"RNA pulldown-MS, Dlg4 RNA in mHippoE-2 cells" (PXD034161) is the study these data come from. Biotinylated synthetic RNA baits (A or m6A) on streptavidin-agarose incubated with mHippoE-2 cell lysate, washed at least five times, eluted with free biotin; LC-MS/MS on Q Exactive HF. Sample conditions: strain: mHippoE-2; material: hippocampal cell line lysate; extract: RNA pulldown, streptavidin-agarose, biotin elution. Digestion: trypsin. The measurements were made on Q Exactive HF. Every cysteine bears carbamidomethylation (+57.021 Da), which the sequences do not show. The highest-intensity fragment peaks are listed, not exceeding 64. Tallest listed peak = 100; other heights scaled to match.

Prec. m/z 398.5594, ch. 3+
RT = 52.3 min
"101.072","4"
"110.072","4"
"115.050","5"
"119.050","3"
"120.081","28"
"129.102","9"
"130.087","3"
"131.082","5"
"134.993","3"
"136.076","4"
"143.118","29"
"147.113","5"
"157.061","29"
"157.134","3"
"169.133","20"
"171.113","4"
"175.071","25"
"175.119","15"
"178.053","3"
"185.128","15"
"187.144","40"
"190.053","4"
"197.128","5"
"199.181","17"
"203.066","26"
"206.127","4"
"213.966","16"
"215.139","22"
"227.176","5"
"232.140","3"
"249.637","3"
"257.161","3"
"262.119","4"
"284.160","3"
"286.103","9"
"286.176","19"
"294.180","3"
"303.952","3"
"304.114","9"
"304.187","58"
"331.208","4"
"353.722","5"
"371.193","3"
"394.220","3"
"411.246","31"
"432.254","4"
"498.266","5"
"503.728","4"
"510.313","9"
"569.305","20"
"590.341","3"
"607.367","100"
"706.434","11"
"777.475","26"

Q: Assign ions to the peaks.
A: Imm-H at 110.072, int AV-CO at 143.118, int LA-CO at 157.134, int VP-CO at 169.133, int AV at 171.113, a2 at 175.071, y1 at 175.119, int LA at 185.128, int TL-CO at 187.144, int VP at 197.128, b2 at 203.066, y3 2+ at 206.127, int TL at 215.139, y2-NH3 at 257.161, b3-H2O at 286.103, int TLA at 286.176, b3 at 304.114, y5 2+ at 304.187, y9 3+ at 331.208, y6 2+ at 353.722, y3-NH3 at 394.220, y3 at 411.246, y4 at 510.313, y5-NH3 at 590.341, y5 at 607.367, y6 at 706.434, y7 at 777.475

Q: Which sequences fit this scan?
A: SDTLAVPVHVR
Confidence: confident